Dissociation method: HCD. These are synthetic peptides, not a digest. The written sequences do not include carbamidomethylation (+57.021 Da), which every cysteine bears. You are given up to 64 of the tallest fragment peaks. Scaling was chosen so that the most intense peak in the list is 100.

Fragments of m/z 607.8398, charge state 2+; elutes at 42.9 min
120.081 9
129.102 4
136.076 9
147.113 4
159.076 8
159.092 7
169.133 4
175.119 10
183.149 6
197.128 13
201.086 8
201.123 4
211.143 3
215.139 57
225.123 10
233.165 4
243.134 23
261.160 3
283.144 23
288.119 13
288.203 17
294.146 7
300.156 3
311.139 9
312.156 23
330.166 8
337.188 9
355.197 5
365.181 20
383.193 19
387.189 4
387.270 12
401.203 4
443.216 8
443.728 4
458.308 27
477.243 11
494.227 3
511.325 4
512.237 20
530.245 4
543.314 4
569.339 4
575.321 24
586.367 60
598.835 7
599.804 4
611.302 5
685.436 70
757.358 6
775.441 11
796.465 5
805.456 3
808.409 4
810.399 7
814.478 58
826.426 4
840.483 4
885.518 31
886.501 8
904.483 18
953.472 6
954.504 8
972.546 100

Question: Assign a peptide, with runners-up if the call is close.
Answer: ELSAEVQAVLR
How sure: 0.99

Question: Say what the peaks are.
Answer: 159.076 int(SA) | 175.119 y1 | 201.086 int(AE) | 201.123 int(LS) | 215.139 a2 | 225.123 b2-18 | 243.134 b2 | 288.119 int(SAE) | 288.203 y2 | 300.156 int(AEV) | 312.156 b3-18 | 330.166 b3 | 383.193 b4-18 | 387.189 int(SAEV) | 387.270 y3 | 401.203 b4 | 458.308 y4 | 512.237 b5-18 | 530.245 b5 | 543.314 y10^2+ | 569.339 y5-17 | 586.367 y5 | 598.835 precursor-18^2+ | 611.302 b6-18 | 685.436 y6 | 796.465 y7-18 | 810.399 b8-18 | 814.478 y7 | 885.518 y8 | 972.546 y9

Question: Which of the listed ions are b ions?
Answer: b2, b3, b4 and b5.

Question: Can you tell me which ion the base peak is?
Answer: The peak at m/z 972.546 is the ion y9, which here means the last 9 residues (SAEVQAVLR), charge 1+.

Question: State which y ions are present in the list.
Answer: y1, y2, y3, y4, y5, y6, y7, y8, y9 and y10.